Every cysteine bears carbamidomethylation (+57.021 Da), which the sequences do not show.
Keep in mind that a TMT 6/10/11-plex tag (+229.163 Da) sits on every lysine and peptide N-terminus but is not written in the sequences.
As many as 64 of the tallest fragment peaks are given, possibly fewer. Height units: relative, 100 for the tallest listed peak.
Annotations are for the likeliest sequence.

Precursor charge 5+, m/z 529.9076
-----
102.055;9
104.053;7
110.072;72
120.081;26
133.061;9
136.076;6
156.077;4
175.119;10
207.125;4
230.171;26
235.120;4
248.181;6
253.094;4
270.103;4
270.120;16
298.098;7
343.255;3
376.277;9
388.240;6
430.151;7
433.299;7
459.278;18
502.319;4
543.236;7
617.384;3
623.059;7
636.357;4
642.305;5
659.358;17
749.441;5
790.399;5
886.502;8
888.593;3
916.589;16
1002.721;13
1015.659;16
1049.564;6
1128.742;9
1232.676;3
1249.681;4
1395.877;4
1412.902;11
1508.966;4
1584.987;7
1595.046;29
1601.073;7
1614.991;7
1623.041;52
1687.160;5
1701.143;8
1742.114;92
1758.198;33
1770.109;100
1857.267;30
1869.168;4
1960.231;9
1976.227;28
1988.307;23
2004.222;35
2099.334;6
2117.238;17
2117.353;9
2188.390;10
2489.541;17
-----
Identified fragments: {"133.061": "y1 +N", "270.120": "y2 +H", "430.151": "y3 +C", "543.236": "y4 +L", "642.305": "y5 +V", "343.255": "b1 +I", "916.589": "b4 +SKE", "1015.659": "b5 +V", "1128.742": "b6 +L", "1412.902": "b9 +AGR", "1623.041": "b11 +PL", "1770.109": "b12 +F", "623.059": "b13+++ +P", "2004.222": "b14 +H", "253.094": "y2-NH3", "1395.877": "b9-NH3", "888.593": "a4", "1595.046": "a11", "1742.114": "a12", "1976.227": "a14", "207.125": "internal-PH-CO", "235.120": "internal-PH", "270.103": "internal-CH-CO", "298.098": "internal-CH", "102.055": "imm E", "110.072": "imm H", "120.081": "imm F", "230.171": "tag ion"}
Best hit: ISKEVLAGRPLFPHVLCHN, probability 99%
Mods: only the fixed ones
Calculated monoisotopic mass: 2644.5041 Da
Mass error: -0.9 ppm
Matched intensity: 64%
Cleavages seen: 13 of 18
Protein: Heterogeneous nuclear ribonucleoprotein U (HNRNPU, Q00839)
Species: Homo sapiens
Neutral mass: 2644.502 Da
Cleavage: one end was not made by the enzyme
Order not fixed by the main ion series: S2-E4, A7-R9, P10-L11

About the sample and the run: The biological source of the sample is Homo sapiens. The proteins had been digested by trypsin. Instrument of acquisition: Q Exactive HF-X. These are deconvoluted peaks, so an ion of higher charge, the precursor included, can appear at its 1+ m/z.